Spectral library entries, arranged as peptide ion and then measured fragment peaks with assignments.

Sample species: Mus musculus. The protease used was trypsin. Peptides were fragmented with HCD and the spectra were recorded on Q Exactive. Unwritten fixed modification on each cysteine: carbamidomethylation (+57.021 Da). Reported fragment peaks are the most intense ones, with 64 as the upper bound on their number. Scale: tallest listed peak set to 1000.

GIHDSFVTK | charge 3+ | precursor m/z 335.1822
657.300:75 "b6"
639.290:87 "b6-H2O"
510.234:106 "b5"
492.219:45 "b5-H2O"
487.304:46
455.240:48
423.200:90 "b4"
417.213:73 "y7++"
347.230:304 "y3"
340.127:68 "HDS internal"
326.183:49
315.156:362
314.162:123
313.175:48
308.173:46 "b3"
306.647:178
306.151:228
297.639:84
283.641:74
270.157:91
263.127:178
253.094:135 "HD internal"
251.151:57 "IH internal"
248.161:674 "y2"
245.165:59
241.623:64
230.150:150 "y2-H2O"
229.130:89
227.136:46
207.113:65
205.613:54
201.124:206 "VT internal"
197.129:48
195.089:172
185.129:57
175.120:135
174.118:62 "y3++"
173.129:105 "VT-CO internal"
157.134:47
156.077:46
147.113:876 "y1"
143.118:170 "a2"
136.076:122
132.081:50
130.087:419 "y1-NH3"
129.103:671 "y1-H2O"
128.107:44
120.081:907 "immonium F"
114.055:58
112.087:45
110.072:692 "immonium H"
105.066:50
102.056:56
101.108:81 "immonium K"
100.087:46
92.169:70
88.040:116 "immonium D"
87.056:68
86.097:961 "immonium L/I"
84.081:676 "immonium K-NH3"
84.045:150
74.061:239 "y1++"
72.081:1000 "immonium V"
70.066:348
Confidence: very high

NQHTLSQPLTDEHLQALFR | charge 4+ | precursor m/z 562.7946
2286.213:152
1779.921:147
1696.094:131
1229.627:290 "y10"
926.495:127 "y16-NH3++"
884.504:229 "y7"
854.444:281
791.377:264 "b7-H2O"
777.354:250
775.896:164 "y13-NH3++"
774.372:134
747.449:335 "y6"
722.370:142
720.385:1000 "y12++"
711.380:201 "y12-H2O++"
702.195:153
683.346:112
681.340:157 "b6"
671.861:298 "y11++"
663.323:385 "b6-H2O"
662.333:361
648.349:226
634.370:512 "y5"
615.316:894 "y10++"
577.283:141
576.288:181 "b5-H2O"
506.308:250 "y4"
498.270:146 "y8-H2O++"
483.247:112
481.216:211 "b4"
480.593:265 "y12+++"
464.211:224
463.198:161
461.250:154
460.747:129
453.728:166 "b8++"
436.219:104
433.245:166
427.219:151 "PLTD internal"
342.184:285
340.679:127
332.161:166 "b6-H2O++"
322.188:155 "y2"
312.190:111 "PLT internal"
285.132:107
283.657:153
275.538:89
272.171:949
267.109:111 "EH internal"
250.119:245
249.158:89
249.099:95 "EH-H2O internal"
239.185:87
239.115:188 "HT internal"
215.139:110 "TL internal"
211.144:218 "PL internal"
201.124:100 "LS internal"
187.144:153 "TL-CO internal"
183.149:429 "PL-CO internal"
175.119:349 "y1"
175.106:98
173.129:104 "LS-CO internal"
171.112:103
157.133:100
Confidence: very high

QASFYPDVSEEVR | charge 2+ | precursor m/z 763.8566
1327.603:168 "y11"
1262.697:114
1240.571:83 "y10"
1093.505:214 "y9"
1068.518:64
1062.572:125
1061.572:100
999.447:63
949.504:206
948.482:115
938.475:62
932.445:107
930.453:1000 "y8"
878.461:101
877.461:91
821.396:58
755.354:252 "precursor-NH3++"
754.854:199 "precursor-H2O++"
718.369:177 "y6"
657.346:233
631.848:84
619.302:110 "y5"
579.251:73 "b5-H2O"
547.264:92 "y9++"
448.201:61
445.247:67
441.226:94
417.176:117 "b4-NH3"
399.166:81
389.182:115
371.171:79
350.170:120
341.218:68
333.170:63
332.160:192
287.135:89 "b3"
274.188:104 "y2"
270.107:57 "b3-NH3"
269.125:126 "b3-H2O"
263.139:159
256.130:60
242.150:68
235.143:226
228.135:62
215.138:88
213.160:59
204.134:143
201.124:89
200.140:71
200.102:265 "b2"
187.144:73
183.077:77 "b2-NH3"
182.092:100 "b2-H2O"
175.119:130 "y1"
173.128:89
172.108:172 "a2"
155.081:86
154.097:66
147.112:178
136.076:459 "immonium Y"
130.065:167
129.102:191
120.081:571 "immonium F"
110.071:147
Confidence: very high

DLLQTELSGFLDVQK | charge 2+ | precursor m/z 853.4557
1364.704:176 "y12"
1347.677:188 "y12-NH3"
1346.687:50 "y12-H2O"
1329.682:47
1238.667:90
1236.647:684 "y11"
1219.635:45
1135.600:362 "y10"
1117.580:56 "y10-H2O"
1006.558:443 "y9"
933.428:44
893.474:648 "y8"
806.442:449 "y7"
796.416:56 "b7-NH3"
795.422:43 "b7-H2O"
749.427:82 "y6"
730.385:57
700.349:68 "b6"
682.339:147 "b6-H2O"
673.853:124 "y12-H2O++"
665.346:82
664.850:76
619.313:47
602.352:154 "y5"
572.305:48
571.314:86 "b5"
554.290:94
553.298:69 "b5-H2O"
520.242:53
489.267:337 "y4"
470.265:93 "b4"
455.216:48
454.230:60
441.197:53
383.229:52
374.240:186 "y3"
359.226:74
357.177:89
355.198:65
342.202:323 "b3"
341.146:58
325.187:67
297.181:51
292.129:69 "SGF internal"
275.171:205 "y2"
258.145:157 "y2-NH3"
257.161:115 "y2-H2O"
244.165:81
242.150:403 "LQ internal"
231.097:48 "TE internal"
230.115:133 "QT internal"
229.118:1000 "b2"
228.134:64 "VQ internal"
225.123:61
213.087:64 "TE-H2O internal"
212.104:104 "QT-H2O internal"
201.124:559 "a2"
185.092:46
147.113:147 "y1"
136.076:106
131.118:78
130.086:59 "y1-NH3"
129.102:79 "y1-H2O"
120.081:89 "immonium F"
Confidence: very high

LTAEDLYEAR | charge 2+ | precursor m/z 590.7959
1067.511:147 "y9"
980.492:94
966.451:328 "y8"
941.571:62
905.472:33
895.416:116 "y7"
828.459:188
813.487:76
810.398:79
797.321:59
785.485:41
766.376:153 "y6"
731.401:31
714.415:94
697.310:152
651.346:107 "y5"
603.339:46
601.330:32
581.791:60 "precursor-H2O++"
581.297:52
580.287:30
538.262:112 "y4"
478.779:39
474.305:31
435.234:47
414.732:132
375.199:71 "y3"
371.230:39
343.234:56
316.114:39 "AED internal"
268.166:79 "b3-H2O"
259.075:32
258.144:86
246.157:92 "y2"
243.133:38
240.135:53
226.118:39
215.139:242 "b2"
201.123:42
201.087:46 "AE internal"
197.129:165 "b2-H2O"
187.144:266 "a2"
175.119:186 "y1"
173.128:58
173.092:88 "TA internal"
171.149:31
169.134:49
159.092:65
152.107:51
147.112:35
145.097:75 "TA-CO internal"
143.118:42
142.122:118
136.076:98 "immonium Y"
129.102:459
125.107:30
120.081:77
110.071:75
102.055:32 "immonium E"
101.071:30
92.167:65
86.097:1000 "immonium L/I"
84.081:139
84.045:37 "immonium E-H2O"
Confidence: very high

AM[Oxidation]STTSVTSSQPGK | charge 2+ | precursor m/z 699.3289
1179.585:305 "y12"
1082.596:102
991.499:189 "y10"
890.452:238 "y9"
842.453:66
803.414:118 "y8"
704.358:353 "y7"
685.260:95
682.343:94
681.824:75
681.352:154
667.326:119
666.774:63
656.262:89
646.303:100
634.323:80
603.307:142 "y6"
572.281:69
458.224:90
457.242:68
429.248:71 "y4"
412.219:66 "y4-NH3"
391.092:55
389.148:105 "b4-H2O"
383.191:70
341.219:165
306.112:123 "b3"
301.187:852 "y3"
284.126:67
219.079:470 "b2"
204.134:153 "y2"
204.086:91
202.053:323
175.118:172
171.077:70
168.066:85
164.215:62
163.060:77
159.101:59
155.082:128 "b2-CH4SO"
153.461:49
152.349:52
147.113:169 "y1"
147.077:56
143.083:63
138.055:1000
130.086:78 "y1-NH3"
129.102:189 "y1-H2O"
127.086:73
110.071:72
102.055:87
101.071:125 "immonium Q"
Confidence: very high